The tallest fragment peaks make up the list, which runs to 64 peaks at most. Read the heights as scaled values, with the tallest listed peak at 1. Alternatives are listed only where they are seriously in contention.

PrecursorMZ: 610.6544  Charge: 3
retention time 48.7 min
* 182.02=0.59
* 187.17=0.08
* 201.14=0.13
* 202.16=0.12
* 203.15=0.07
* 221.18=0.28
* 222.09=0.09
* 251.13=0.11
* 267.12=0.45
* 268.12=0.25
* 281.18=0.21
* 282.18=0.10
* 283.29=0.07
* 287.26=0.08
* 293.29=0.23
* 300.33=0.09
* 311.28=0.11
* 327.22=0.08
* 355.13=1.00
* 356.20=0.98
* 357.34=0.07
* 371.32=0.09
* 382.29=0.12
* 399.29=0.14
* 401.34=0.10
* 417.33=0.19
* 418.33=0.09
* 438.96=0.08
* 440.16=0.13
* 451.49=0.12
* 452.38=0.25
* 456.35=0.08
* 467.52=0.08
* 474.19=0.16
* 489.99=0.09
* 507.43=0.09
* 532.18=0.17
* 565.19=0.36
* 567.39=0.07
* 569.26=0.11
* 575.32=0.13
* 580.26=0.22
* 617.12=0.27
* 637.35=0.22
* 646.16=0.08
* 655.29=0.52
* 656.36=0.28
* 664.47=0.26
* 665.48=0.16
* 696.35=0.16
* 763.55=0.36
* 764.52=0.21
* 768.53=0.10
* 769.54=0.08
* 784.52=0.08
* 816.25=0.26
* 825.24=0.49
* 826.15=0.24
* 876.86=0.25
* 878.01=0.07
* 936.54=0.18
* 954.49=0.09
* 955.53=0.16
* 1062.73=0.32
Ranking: {"(itraq8)-M(ox)IVVLGEIGGTEEY": 0.99}
Modified residues: an iTRAQ 8-plex tag on the N-terminus and oxidation on M1; Calculated monoisotopic mass: 1828.9435 Da; Precursor error: -1.2 ppm; Bond coverage: 12 of 13; Neutral mass: 1828.941 Da; Specificity: one end was not made by the enzyme; Order taken from the database: G10-T11
Assigned peaks:
* 182.02=0.59 y1
* 187.17=0.08 ?
* 201.14=0.13 ?
* 202.16=0.12 ?
* 203.15=0.07 ?
* 221.18=0.28 ?
* 222.09=0.09 ?
* 251.13=0.11 ?
* 267.12=0.45 ?
* 268.12=0.25 ?
* 281.18=0.21 ?
* 282.18=0.10 ?
* 283.29=0.07 ?
* 287.26=0.08 ?
* 293.29=0.23 ?
* 300.33=0.09 ?
* 311.28=0.11 y2
* 327.22=0.08 ?
* 355.13=1.00 ?
* 356.20=0.98 ?
* 357.34=0.07 ?
* 371.32=0.09 ?
* 382.29=0.12 ?
* 399.29=0.14 ?
* 401.34=0.10 ?
* 417.33=0.19 ?
* 418.33=0.09 ?
* 438.96=0.08 ?
* 440.16=0.13 y3
* 451.49=0.12 ?
* 452.38=0.25 b1
* 456.35=0.08 ?
* 467.52=0.08 b6++
* 474.19=0.16 ?
* 489.99=0.09 ?
* 507.43=0.09 ?
* 532.18=0.17 b7++
* 565.19=0.36 b2
* 567.39=0.07 ?
* 569.26=0.11 ?
* 575.32=0.13 ?
* 580.26=0.22 y5-H2O
* 617.12=0.27 b9++
* 637.35=0.22 y6-H2O
* 646.16=0.08 ?
* 655.29=0.52 y6
* 656.36=0.28 y6 isotope
* 664.47=0.26 b3
* 665.48=0.16 ?
* 696.35=0.16 b11++
* 763.55=0.36 b4
* 764.52=0.21 b4 isotope
* 768.53=0.10 y7
* 769.54=0.08 ?
* 784.52=0.08 ?
* 816.25=0.26 ?
* 825.24=0.49 b13++
* 826.15=0.24 ?
* 876.86=0.25 ?
* 878.01=0.07 ?
* 936.54=0.18 ?
* 954.49=0.09 y9
* 955.53=0.16 ?
* 1062.73=0.32 b7

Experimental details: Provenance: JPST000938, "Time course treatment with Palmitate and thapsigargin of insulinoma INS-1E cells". The sample is from Rattus rattus. Sample details: material: INS-1E insulinoma cells; strain: INS-1E. Protease for the digest: trypsin. Tandem mass spectra were obtained on LTQ Orbitrap Velos by means of CID fragmentation. Expect fragment mass errors of up to 0.5 m/z.